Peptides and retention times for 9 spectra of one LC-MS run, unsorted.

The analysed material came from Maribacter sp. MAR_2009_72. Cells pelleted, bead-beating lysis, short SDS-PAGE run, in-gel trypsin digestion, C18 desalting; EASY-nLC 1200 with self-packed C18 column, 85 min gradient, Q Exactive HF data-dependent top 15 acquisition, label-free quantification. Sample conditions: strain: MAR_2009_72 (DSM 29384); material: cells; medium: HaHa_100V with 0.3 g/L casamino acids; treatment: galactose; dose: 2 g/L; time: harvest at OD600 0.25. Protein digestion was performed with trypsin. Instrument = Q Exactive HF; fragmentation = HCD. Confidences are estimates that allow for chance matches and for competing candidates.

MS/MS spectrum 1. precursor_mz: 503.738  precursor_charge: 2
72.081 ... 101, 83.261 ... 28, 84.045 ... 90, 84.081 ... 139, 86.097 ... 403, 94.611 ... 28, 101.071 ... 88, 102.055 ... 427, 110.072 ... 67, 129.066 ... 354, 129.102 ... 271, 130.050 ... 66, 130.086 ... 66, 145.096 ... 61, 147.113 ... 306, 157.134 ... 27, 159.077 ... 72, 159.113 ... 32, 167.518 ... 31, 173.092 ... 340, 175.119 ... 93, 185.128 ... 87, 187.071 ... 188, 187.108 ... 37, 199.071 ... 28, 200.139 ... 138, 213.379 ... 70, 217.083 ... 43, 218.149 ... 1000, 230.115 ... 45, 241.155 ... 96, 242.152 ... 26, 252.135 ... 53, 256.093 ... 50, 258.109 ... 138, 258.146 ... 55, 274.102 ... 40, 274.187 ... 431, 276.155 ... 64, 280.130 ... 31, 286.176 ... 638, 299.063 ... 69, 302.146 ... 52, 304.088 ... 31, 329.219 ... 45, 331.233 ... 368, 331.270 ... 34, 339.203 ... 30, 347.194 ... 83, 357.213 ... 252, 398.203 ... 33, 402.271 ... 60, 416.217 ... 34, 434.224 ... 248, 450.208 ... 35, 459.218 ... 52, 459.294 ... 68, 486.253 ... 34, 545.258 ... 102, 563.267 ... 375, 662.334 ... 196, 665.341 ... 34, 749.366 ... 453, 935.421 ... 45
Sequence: AGESVESAEK, 99%
Explained peaks: Imm-V 72.08, Imm-E-H2O 84.05, Imm-K-NH3 84.08, a2 101.07, Imm-E 102.06, b2 129.07, y1-H2O 129.10, y1-NH3 130.09, y1 147.11, a3 230.12, int GES-H2O 256.09, b3 258.11, y2-H2O 258.15, int GES 274.10, y2 276.16, y3 347.19, y4-H2O 416.22, y4 434.22, y9-H2O²⁺ 459.22, y5-H2O 545.26, y5 563.27, y6 662.33, y7 749.37
RT: 13.1 min

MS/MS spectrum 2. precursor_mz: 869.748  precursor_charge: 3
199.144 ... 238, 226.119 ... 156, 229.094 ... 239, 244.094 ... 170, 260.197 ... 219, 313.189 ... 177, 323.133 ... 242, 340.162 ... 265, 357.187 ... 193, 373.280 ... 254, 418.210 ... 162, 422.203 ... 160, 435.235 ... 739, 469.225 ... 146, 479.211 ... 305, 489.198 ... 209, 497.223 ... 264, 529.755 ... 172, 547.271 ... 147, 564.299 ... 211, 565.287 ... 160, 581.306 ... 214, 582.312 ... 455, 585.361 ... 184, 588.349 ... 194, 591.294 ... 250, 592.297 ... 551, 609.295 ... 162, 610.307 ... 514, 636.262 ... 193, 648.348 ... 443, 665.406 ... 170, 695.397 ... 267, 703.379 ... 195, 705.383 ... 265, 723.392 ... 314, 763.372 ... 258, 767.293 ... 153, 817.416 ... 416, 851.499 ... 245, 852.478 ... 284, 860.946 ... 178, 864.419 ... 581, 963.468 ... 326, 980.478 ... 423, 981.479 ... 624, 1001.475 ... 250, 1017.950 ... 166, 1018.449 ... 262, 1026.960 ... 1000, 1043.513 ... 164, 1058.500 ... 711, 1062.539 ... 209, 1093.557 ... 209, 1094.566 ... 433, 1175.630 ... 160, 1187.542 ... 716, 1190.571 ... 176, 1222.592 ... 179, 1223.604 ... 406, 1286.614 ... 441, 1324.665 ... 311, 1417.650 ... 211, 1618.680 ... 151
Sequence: VVNNKPDFEFMVEGHTDNVPYR, 99%
Explained peaks: b2 199.14, b3 313.19, int NNK 357.19, y3-NH3 418.21, y3 435.24, int PDFE 489.20, y9²⁺ 529.76, int PDFEF 636.26, y5 648.35, y6 763.37, y7 864.42, y8 1001.48, y17-H2O²⁺ 1017.95, y17-NH3²⁺ 1018.45, y17²⁺ 1026.96, b9 1043.51, y9 1058.50, y10 1187.54, y11 1286.61, y12 1417.65
RT: 52.2 min

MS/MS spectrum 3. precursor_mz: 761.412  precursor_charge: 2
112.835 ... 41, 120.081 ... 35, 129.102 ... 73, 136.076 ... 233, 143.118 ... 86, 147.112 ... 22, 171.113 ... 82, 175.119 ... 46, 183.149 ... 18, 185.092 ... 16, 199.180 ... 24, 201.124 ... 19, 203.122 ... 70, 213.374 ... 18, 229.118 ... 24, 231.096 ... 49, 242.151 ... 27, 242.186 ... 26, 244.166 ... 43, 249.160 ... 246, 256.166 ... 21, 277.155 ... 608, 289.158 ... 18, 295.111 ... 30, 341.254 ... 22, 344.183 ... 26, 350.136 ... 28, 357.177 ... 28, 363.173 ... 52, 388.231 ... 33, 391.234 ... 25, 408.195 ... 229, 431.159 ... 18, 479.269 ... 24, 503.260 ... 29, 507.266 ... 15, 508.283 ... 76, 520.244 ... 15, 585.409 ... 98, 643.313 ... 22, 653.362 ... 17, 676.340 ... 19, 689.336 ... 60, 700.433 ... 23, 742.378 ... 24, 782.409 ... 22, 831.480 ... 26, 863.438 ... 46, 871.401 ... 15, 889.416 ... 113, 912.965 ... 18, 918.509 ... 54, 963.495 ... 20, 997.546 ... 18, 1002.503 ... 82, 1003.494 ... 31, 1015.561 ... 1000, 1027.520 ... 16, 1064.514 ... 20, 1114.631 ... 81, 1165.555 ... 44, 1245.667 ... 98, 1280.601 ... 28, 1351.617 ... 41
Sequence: LYMVPSMDLVVVR, 99%
Explained peaks: Imm-Y 136.08, y1 175.12, int PS 185.09, int DL-CO 201.12, int DL 229.12, a2 249.16, b2 277.16, int YM 295.11, b3 408.20, int PSMD 431.16, a4 479.27, b4 507.27, y9²⁺ 508.28, y5 585.41, int PSMDLV 643.31, y6 700.43, y7 831.48, y8 918.51, y9-H2O 997.55, y9 1015.56, y10 1114.63, y11 1245.67
Probably co-isolated: AVADYLEAWDVNR, 2+, precursor 761.37. Ions: b2 171.11, b3 242.15, b4 357.18, y3 388.23, y4 503.26, b5 520.24, y5 689.34, y7 889.42, y8 1002.50
RT: 70.6 min

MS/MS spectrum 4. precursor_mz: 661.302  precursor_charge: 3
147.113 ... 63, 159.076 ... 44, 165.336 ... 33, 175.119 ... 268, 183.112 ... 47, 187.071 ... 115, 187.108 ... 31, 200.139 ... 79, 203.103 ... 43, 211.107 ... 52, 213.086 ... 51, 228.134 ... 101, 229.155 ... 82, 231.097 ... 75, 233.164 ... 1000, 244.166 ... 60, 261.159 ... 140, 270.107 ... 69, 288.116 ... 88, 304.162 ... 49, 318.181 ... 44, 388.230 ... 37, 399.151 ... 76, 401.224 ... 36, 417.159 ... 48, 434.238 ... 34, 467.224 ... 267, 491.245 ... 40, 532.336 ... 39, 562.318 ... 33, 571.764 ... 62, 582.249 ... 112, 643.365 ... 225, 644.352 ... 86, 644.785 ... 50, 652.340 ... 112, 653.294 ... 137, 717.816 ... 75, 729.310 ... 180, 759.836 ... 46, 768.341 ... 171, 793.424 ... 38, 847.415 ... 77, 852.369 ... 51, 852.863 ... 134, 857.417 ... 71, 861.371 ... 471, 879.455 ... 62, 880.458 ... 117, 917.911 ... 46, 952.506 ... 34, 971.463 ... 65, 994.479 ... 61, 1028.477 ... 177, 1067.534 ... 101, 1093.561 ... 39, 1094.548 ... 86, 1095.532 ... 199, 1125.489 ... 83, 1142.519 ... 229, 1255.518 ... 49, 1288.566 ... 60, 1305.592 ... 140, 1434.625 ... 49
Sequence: FIGETEYNGNKFDYER, 99%
Explained peaks: int GE-CO 159.08, y1 175.12, int GE 187.07, int ET-CO 203.10, int ET-H2O 213.09, int ET 231.10, a2 233.16, b2 261.16, int GET-H2O 270.11, int GET 288.12, y2 304.16, b3 318.18, int GETE 417.16, y3 467.22, y9²⁺ 571.76, y4 582.25, y10-NH3²⁺ 644.79, y10²⁺ 653.29, y11²⁺ 717.82, y12²⁺ 768.34, y14-H2O²⁺ 852.37, y14-NH3²⁺ 852.86, y6 857.42, y14²⁺ 861.37, y15²⁺ 917.91, y7 971.46, y8 1028.48, b10 1125.49, y9 1142.52, y10-NH3 1288.57, y10 1305.59, y11 1434.63
RT: 44.4 min

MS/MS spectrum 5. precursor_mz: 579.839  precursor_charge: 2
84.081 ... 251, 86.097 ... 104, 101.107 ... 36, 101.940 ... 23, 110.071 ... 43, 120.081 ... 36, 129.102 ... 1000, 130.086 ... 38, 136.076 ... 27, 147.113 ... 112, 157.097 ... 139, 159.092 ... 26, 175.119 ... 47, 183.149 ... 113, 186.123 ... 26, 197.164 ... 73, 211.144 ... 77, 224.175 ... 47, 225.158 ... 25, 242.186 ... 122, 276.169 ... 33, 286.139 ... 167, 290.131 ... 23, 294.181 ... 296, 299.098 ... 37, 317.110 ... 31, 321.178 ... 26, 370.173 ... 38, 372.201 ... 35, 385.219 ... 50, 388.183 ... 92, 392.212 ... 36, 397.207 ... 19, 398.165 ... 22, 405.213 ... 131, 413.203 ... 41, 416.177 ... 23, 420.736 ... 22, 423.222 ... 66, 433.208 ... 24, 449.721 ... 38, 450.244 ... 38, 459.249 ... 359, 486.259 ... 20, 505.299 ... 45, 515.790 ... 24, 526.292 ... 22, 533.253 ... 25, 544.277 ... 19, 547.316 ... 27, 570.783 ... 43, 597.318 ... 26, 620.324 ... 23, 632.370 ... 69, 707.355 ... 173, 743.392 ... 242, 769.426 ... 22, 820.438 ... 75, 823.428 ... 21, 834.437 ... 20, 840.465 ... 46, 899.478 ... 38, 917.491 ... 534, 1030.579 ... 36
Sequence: KLPLSDIASSK, 99%
Explained peaks: Imm-K-NH3 84.08, Imm-L/I 86.10, a1 101.11, y1-H2O 129.10, y1-NH3 130.09, y1 147.11, b2-H2O 224.18, b2-NH3 225.16, b2 242.19, y3 321.18, y4 392.21, int PLSD 413.20, y9-H2O²⁺ 450.24, y9²⁺ 459.25, y5 505.30, y10²⁺ 515.79, int PLSDIA 597.32, y6 620.32, y7 707.36, y8 820.44, y9-H2O 899.48, y9 917.49, y10 1030.58
RT: 35.3 min

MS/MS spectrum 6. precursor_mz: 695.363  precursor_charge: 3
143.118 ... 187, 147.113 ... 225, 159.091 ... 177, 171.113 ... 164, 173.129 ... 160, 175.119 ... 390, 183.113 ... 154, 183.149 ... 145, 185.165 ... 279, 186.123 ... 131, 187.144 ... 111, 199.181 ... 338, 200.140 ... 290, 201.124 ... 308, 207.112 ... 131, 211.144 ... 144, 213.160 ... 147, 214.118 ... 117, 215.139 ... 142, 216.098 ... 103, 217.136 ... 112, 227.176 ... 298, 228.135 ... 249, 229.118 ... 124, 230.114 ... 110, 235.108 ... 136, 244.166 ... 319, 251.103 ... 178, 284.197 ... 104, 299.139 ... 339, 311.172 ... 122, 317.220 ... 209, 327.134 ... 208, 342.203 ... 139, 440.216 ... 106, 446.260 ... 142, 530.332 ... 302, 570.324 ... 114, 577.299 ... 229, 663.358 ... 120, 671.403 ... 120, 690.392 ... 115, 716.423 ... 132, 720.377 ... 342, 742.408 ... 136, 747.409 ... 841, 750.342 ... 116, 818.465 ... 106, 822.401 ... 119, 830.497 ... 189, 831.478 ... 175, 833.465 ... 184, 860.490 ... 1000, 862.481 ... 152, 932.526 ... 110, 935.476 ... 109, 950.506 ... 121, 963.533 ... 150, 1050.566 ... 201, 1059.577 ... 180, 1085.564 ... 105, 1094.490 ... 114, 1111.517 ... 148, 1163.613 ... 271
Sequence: YYLNETVNNIIGIMEGLK, 99%
Explained peaks: y1 147.11, int IIG 284.20, a2 299.14, y3 317.22, b2 327.13, b3 440.22, y4 446.26, y5 577.30, y6 690.39, y7 747.41, y8 860.49, b9-NH3 1094.49, b9 1111.52
RT: 82.3 min

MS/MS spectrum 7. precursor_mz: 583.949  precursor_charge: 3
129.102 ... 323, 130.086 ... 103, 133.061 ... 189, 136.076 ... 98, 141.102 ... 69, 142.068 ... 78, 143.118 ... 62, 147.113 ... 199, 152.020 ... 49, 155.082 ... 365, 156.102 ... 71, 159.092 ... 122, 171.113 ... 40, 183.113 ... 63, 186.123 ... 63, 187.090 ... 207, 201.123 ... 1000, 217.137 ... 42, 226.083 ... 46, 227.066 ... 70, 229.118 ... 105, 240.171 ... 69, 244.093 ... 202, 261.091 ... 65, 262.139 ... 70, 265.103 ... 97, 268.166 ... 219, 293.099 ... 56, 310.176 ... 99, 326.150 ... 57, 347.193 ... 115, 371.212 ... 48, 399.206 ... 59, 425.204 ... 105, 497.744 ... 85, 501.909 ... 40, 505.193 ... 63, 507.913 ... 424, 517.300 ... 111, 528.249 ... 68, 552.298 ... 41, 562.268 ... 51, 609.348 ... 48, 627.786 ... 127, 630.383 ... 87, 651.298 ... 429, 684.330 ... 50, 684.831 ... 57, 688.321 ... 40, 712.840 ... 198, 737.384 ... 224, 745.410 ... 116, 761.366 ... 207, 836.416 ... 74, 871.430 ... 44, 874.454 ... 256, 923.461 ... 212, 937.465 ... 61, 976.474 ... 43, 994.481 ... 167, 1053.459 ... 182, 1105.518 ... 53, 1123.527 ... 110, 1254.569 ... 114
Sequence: DIPGIMEGTGKPEYDK, 99%
Explained peaks: y1-H2O 129.10, y1-NH3 130.09, Imm-Y 136.08, int GI-CO 143.12, y1 147.11, int PG 155.08, int GI 171.11, int GK 186.12, a2 201.12, b2 229.12, int ME 261.09, y2 262.14, int IPG 268.17, y5²⁺ 326.15, int PGIM 399.21, y3 425.20, y9²⁺ 497.74, int PEYD 505.19, y14³⁺ 507.91, int PGIME 528.25, y10²⁺ 562.27, y11²⁺ 627.79, y5 651.30, y12²⁺ 684.33, y12²⁺ isotope 684.83, y13²⁺ 712.84, y14²⁺ 761.37, y7 836.42, y8 937.47, y9-H2O 976.47, y9 994.48, y10-H2O 1105.52, y10 1123.53, y11 1254.57
RT: 48.0 min

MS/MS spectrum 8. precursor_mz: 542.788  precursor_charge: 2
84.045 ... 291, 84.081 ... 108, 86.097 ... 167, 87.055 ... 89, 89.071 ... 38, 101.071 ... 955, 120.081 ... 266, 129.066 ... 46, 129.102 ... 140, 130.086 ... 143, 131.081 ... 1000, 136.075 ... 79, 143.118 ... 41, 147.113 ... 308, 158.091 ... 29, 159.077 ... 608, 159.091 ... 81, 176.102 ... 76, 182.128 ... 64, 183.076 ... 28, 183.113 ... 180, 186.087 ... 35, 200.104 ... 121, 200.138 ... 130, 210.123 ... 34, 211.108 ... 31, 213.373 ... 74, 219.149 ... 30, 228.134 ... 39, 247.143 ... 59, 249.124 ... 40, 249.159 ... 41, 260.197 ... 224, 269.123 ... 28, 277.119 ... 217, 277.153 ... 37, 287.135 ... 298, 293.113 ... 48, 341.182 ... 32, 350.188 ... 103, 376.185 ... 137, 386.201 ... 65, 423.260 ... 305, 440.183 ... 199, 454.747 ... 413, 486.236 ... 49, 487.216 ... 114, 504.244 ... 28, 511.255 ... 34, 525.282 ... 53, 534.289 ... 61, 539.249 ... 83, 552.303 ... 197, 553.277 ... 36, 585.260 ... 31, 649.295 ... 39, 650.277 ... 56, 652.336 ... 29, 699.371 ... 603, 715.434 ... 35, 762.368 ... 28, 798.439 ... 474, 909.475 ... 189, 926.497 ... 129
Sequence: SAQVFEYLK, 99%
Explained peaks: Imm-E-H2O 84.05, Imm-K-NH3 84.08, Imm-L/I 86.10, Imm-Q 101.07, Imm-F 120.08, y1-H2O 129.10, y1-NH3 130.09, a2 131.08, Imm-Y 136.08, y1 147.11, b2 159.08, int AQ 200.10, int QV-CO 200.14, int VF-CO 219.15, int QV 228.13, int VF 247.14, int FE-CO 249.12, int YL-CO 249.16, y2 260.20, b3-H2O 269.12, int FE 277.12, int YL 277.15, b3 287.14, int EY 293.11, y5-H2O²⁺ 341.18, y5²⁺ 350.19, int VFE 376.19, b4 386.20, y3 423.26, int FEY 440.18, y7-H2O²⁺ 454.75, int QVFE 504.24, y4-H2O 534.29, int VFEY 539.25, y4 552.30, y5 699.37, y6 798.44, y7-NH3 909.48, y7 926.50
RT: 48.5 min

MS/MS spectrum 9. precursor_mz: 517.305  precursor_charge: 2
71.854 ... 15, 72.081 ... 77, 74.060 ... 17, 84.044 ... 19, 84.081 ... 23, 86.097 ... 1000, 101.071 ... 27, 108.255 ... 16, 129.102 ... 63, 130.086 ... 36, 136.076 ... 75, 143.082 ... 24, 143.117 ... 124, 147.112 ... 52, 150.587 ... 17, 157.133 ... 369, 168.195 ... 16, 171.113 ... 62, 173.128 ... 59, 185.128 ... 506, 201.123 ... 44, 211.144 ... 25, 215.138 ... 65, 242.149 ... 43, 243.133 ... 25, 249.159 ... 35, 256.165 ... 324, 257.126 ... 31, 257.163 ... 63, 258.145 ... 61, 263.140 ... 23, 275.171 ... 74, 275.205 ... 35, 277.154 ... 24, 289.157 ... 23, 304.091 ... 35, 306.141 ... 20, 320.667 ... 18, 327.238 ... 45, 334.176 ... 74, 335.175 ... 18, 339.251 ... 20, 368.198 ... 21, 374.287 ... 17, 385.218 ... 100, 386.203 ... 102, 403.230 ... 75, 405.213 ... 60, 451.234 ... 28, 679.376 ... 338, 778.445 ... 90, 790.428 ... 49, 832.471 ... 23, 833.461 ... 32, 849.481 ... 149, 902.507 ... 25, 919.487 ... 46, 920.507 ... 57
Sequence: LAAVYIQQK, 99%
Explained peaks: Imm-V 72.08, Imm-Q-NH3 84.04, Imm-K-NH3 84.08, Imm-L/I 86.10, Imm-Q 101.07, y1-H2O 129.10, y1-NH3 130.09, Imm-Y 136.08, int AA 143.08, int AV-CO 143.12, y1 147.11, a2 157.13, int AV 171.11, b2 185.13, int IQ 242.15, int YI-CO 249.16, b3 256.17, int QQ 257.13, y2-NH3 258.15, int VY 263.14, y2 275.17, int YI 277.15, int AVY 334.18, y3-H2O 385.22, y3-NH3 386.20, y3 403.23, int YIQ 405.21, y5 679.38, y6 778.45, y7 849.48
RT: 31.6 min